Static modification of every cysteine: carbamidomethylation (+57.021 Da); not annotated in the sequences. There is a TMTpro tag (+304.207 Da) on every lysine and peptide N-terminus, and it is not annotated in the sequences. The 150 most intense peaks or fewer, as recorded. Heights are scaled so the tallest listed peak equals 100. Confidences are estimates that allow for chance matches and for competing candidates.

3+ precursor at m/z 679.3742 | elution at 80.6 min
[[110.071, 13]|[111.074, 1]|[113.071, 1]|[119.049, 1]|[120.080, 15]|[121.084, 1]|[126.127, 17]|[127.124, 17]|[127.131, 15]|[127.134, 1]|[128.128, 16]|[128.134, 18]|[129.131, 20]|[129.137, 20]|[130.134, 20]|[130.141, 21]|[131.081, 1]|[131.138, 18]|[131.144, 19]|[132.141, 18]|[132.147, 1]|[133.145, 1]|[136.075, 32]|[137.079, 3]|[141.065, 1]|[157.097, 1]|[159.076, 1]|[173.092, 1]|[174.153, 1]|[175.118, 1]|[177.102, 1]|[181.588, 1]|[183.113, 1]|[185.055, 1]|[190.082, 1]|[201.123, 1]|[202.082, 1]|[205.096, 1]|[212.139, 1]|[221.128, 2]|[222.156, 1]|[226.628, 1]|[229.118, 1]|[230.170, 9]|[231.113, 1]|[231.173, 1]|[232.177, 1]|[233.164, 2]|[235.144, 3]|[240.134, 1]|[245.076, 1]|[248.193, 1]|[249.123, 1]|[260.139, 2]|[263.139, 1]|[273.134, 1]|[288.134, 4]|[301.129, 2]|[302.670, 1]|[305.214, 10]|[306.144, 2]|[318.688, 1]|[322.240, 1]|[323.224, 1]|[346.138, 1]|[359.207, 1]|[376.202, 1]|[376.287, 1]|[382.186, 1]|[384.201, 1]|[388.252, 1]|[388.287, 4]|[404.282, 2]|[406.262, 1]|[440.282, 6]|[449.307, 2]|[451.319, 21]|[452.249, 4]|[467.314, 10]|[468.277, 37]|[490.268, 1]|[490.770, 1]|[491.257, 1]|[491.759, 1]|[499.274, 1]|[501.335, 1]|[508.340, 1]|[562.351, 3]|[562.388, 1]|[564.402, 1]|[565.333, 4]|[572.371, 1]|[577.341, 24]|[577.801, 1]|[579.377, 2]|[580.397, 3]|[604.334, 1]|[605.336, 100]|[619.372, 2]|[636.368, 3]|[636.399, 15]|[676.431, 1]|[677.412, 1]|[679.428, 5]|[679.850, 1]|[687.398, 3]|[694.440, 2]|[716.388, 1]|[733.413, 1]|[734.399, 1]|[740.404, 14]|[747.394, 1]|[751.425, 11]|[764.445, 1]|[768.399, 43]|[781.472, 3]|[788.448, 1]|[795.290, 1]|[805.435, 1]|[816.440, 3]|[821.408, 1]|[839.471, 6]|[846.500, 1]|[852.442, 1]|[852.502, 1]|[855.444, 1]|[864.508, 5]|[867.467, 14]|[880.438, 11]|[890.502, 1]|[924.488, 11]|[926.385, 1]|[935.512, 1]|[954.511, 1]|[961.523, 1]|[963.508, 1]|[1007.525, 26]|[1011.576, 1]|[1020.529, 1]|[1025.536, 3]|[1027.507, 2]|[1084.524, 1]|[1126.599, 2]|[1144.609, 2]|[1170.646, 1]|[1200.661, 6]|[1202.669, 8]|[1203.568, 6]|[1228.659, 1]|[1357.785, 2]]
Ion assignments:
451.319	y1
579.377	y2
636.399	y3
751.425	y4
864.508	y5
1011.576	y6
716.388	y10^2
468.277	b1
605.336	b2
768.399	b3
867.467	b4
924.488	b5
1025.536	b6
562.351	y2-NH3
619.372	y3-NH3
733.413	y4-H2O
734.399	y4-NH3
846.500	y5-H2O
1007.525	b6-H2O
577.801	b7-H2O^2
440.282	a1
577.341	a2
740.404	a3
839.471	a4
131.081	int(GT-CO)
141.065	int(GT-H2O)
157.097	int(VG)
159.076	int(GT)
201.123	int(LD-CO)
221.128	int(TF-CO)
229.118	int(LD)
231.113	int(TF-H2O)
235.144	int(YV-CO)
249.123	int(TF)
263.139	int(YV)
273.134	int(HY-CO)
288.134	int(GTF-H2O)
301.129	int(HY)
306.144	int(GTF)
110.071	Imm-H
120.080	Imm-F
136.075	Imm-Y
305.214	whole tag
126.127	reporter ion
127.124	reporter ion
127.131	reporter ion
127.134	reporter ion
128.128	reporter ion
128.134	reporter ion
129.131	reporter ion
129.137	reporter ion
130.134	reporter ion
130.141	reporter ion
131.138	reporter ion
131.144	reporter ion
132.141	reporter ion
132.147	reporter ion
133.145	reporter ion
111.074	Imm-H M+1
121.084	Imm-F M+1
137.079	Imm-Y M+1
Ranking:
  YHYVGTFLDGQK (99%)
Modifications: only the fixed ones
Elemental formula: C83[13C]14H144N18[15N]4O25
Theoretical neutral mass: 2035.1024 Da
Mass error: -0.8 ppm
Matched intensity: 82%
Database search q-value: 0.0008
Organism: Mus musculus

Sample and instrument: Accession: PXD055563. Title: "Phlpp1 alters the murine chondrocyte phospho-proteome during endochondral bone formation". Taxonomy: Mus musculus. Sample conditions: material: chondrocytes; extract: total protein (unenriched); fraction: 02. Proteins were digested with trypsin. Acquired on Orbitrap Fusion Lumos.